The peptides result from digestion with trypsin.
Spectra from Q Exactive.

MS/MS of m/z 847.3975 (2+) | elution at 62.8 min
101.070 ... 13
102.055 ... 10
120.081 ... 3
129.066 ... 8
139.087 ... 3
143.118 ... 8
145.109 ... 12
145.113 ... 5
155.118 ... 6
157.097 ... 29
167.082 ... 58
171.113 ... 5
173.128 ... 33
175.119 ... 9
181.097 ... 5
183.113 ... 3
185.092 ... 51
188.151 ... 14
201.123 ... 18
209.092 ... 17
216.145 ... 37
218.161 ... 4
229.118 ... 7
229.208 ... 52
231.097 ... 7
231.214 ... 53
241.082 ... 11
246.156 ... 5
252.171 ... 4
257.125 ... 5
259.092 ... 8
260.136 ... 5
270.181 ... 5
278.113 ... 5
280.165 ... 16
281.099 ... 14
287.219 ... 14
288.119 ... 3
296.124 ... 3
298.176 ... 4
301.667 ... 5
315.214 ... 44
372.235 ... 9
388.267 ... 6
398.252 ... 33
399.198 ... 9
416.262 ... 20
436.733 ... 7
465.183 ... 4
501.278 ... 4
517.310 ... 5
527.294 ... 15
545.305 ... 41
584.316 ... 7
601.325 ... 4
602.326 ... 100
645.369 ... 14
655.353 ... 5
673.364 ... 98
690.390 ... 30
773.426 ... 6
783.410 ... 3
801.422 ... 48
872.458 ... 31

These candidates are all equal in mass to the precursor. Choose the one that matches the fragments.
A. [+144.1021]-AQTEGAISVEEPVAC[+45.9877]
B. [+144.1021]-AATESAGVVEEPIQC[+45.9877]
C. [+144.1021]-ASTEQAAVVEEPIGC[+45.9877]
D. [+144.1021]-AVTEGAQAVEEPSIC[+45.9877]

D, i.e. [+144.1021]-AVTEGAQAVEEPSIC[+45.9877].

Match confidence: 99%
Fragment ions: Q immonium = 101.070 | E immonium = 102.055 | GA internal = 129.066 | AV-CO internal = 143.118 | whole tag = 145.109 | PS-CO internal = 157.097 | PS-H2O internal = 167.082 | AV internal = 171.113 | VT-CO internal = 173.128 | VT-H2O internal = 183.113 | PS internal = 185.092 | a1 = 188.151 | VT internal = 201.123 | b1 = 216.145 | VE internal = 229.118 | TE internal = 231.097 | EE-H2O internal = 241.082 | GAQ internal = 257.125 | EE internal = 259.092 | PSI-H2O internal = 280.165 | y2 = 281.099 | a2 = 287.219 | TEG internal = 288.119 | PSI internal = 298.176 | b2 = 315.214 | a3 = 388.267 | b3-H2O = 398.252 | b3 = 416.262 | y4 = 465.183 | a4 = 517.310 | b4-H2O = 527.294 | b4 = 545.305 | b5-H2O = 584.316 | b5 = 602.326 | a6 = 645.369 | b6-H2O = 655.353 | b6 = 673.364 | a7 = 773.426 | b7-H2O = 783.410 | b7 = 801.422 | b8 = 872.458